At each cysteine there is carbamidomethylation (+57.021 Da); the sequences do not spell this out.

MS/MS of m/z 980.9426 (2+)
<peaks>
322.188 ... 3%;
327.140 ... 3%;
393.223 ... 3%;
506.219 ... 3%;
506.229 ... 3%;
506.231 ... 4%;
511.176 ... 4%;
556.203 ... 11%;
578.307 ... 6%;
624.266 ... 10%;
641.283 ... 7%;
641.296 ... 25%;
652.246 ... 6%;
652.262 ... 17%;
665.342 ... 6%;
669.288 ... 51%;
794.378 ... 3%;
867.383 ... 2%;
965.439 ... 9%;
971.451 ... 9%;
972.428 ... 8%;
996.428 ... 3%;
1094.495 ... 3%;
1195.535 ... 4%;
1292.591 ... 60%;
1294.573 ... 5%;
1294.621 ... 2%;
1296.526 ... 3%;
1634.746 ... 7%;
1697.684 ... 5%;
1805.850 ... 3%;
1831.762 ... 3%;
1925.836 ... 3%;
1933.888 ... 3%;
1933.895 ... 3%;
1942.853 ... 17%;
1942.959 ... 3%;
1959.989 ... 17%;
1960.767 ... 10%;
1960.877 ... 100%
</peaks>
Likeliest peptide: YYDNLPTEGNESGQAFR
Confidence: confident, 99%
PTMs: none
Calculated monoisotopic mass: 1959.8599 Da
Mass error: +5.5 ppm
Share of listed intensity explained: 74%
Measured neutral mass: 1959.871 Da
Explained peaks: 1960.877 p, 1292.591 y12, 669.288 b5, 641.296 a5, 652.262 b5-NH3, 556.203 b4, 965.439 y9, 972.428 p-NH3²⁺, 1634.746 y15, 578.307 y5, 665.342 y6, 1195.535 y11, 506.229 internal YDNL, 794.378 y7, 1094.495 y10, 322.188 y2, 393.223 y3, 327.140 b2, 1296.526 b11, 996.428 b8, 867.383 b7

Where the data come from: Sample species: Chryseobacterium nematophagum. Recorded for this sample: material: culture supernatant (secreted proteins); time: overnight culture; extract: TCA precipitation. Proteins were subjected to digestion with trypsin. MS instrument: timsTOF HT.